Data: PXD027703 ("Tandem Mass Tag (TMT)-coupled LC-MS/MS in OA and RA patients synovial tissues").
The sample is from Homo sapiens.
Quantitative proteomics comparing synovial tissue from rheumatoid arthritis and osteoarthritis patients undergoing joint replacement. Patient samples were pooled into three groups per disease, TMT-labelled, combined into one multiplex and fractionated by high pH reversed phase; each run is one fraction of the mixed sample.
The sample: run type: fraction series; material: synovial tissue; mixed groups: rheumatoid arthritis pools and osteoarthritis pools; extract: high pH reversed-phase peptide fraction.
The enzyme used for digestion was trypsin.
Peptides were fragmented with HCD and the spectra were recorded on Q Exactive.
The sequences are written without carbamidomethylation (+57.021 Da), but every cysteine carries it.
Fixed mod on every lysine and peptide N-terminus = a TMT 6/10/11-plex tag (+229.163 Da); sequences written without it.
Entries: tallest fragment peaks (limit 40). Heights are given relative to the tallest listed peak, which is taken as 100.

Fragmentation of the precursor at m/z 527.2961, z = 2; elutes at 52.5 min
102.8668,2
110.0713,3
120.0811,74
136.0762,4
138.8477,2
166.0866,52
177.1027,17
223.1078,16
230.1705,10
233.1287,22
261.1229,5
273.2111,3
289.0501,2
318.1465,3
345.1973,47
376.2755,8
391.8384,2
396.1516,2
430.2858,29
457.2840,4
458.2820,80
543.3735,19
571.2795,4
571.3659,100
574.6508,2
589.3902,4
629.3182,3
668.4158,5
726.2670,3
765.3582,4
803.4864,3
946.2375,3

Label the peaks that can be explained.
{"y1+ +F": 166.09, "y2+ +G": 223.11, "b1+ +D": 345.20, "b2+ +L": 458.28, "b3+ +L": 571.37, "b4+ +P": 668.42, "a2+": 430.29, "a3+": 543.37, "int(PY-CO)": 233.13, "int(PY)": 261.12, "int(PYG)": 318.15, "imm F": 120.08, "imm Y": 136.08, "intact tag": 230.17}

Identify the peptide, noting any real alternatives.
DLLPYGF (confidence 0.98)

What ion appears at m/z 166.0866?
m/z 166.0866 is due to y1+, that is, the last residue (F), charge 1+.

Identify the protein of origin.
U5 small nuclear ribonucleoprotein 200 kDa helicase (SNRNP200, O75643), residues 776 to 782.

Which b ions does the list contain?
b1, b2, b3 and b4.

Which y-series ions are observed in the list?
y1 and y2.